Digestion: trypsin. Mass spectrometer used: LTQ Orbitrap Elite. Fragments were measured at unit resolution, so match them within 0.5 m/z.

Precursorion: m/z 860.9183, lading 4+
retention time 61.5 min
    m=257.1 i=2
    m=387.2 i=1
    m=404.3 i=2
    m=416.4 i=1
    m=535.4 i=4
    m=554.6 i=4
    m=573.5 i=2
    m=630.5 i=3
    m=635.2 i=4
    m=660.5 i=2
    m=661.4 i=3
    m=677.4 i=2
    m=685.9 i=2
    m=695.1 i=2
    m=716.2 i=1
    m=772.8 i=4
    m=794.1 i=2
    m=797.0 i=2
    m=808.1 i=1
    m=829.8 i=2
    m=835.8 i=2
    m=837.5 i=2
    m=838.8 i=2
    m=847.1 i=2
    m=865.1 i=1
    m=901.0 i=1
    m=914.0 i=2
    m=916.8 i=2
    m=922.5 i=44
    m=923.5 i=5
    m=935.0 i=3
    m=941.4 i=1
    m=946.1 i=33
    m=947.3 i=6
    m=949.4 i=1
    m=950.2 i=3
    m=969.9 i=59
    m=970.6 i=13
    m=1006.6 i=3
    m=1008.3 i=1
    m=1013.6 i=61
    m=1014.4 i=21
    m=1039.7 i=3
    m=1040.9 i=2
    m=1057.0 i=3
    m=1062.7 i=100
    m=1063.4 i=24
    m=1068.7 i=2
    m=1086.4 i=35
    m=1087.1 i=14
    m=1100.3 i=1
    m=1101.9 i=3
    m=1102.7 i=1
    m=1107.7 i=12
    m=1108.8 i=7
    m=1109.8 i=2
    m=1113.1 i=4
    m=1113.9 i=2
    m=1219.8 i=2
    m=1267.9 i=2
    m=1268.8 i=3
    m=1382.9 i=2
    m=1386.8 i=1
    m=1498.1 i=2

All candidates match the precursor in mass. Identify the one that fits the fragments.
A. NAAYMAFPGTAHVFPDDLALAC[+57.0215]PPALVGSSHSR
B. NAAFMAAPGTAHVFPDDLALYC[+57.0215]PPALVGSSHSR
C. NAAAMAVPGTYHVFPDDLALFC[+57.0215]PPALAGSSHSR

Option B. A count of matched b and y ions gives 10 for A, 26 for B and 7 for C.

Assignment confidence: 98%
Annotated peaks: 630.5 = y6; 1107.7 = y11; 554.6 = y11^2+; 1101.9 = y20^2+; 946.1 = y27^3+; 969.9 = y28^3+; 1013.6 = y29^3+; 404.3 = b4; 535.4 = b5; 677.4 = b7; 1087.1 = b21^2+; 970.6 = y18-18^2+; 1108.8 = y11 isotope